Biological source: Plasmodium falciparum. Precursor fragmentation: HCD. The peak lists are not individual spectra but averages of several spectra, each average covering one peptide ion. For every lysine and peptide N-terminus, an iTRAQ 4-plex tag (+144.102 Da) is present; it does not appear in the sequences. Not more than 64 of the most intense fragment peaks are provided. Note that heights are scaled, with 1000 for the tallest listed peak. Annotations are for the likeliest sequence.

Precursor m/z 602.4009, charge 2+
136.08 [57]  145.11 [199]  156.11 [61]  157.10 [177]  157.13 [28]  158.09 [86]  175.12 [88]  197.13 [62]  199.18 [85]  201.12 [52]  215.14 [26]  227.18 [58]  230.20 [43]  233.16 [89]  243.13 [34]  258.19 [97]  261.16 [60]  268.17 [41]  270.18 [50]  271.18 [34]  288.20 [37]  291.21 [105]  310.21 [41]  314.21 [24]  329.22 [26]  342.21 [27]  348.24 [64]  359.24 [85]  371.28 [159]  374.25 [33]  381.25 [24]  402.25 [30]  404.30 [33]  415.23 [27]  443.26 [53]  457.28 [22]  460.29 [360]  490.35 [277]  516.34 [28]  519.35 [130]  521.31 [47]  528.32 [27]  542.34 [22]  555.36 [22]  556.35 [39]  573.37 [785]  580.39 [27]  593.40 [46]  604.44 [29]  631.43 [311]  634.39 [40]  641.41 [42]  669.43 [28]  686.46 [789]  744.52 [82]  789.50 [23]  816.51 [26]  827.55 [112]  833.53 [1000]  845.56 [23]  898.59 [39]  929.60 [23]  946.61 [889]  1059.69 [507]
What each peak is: 175.12: y1; 288.20: y2; 359.24: y3; 460.29: y4; 573.37: y5; 686.46: y6; 833.53: y7; 946.61: y8; 258.19: b1; 371.28: b2; 631.43: b4; 744.52: b5; 845.56: b6; 158.09: y1-NH3; 271.18: y2-NH3; 342.21: y3-NH3; 443.26: y4-NH3; 555.36: y5-H2O; 556.35: y5-NH3; 669.43: y6-NH3; 816.51: y7-NH3; 827.55: b6-H2O; 898.59: b7-H2O; 230.20: a1; 490.35: a3; 593.40: precursor-H2O^2+; 197.13: int LT-H2O; 199.18: int LL-CO; 215.14: int LT; 227.18: int LL; 233.16: int LF-CO; 261.16: int LF; 374.25: int LFL; 145.11: tag ion
Top hit: LLFLLTALR (confident)
PTMs: only the fixed ones
Chemical formula: C56[13C]3H102N13[15N]O12
Calculated mass: 1202.7873 Da
Bond coverage: 8 of 8
Order not fixed by the main ion series: none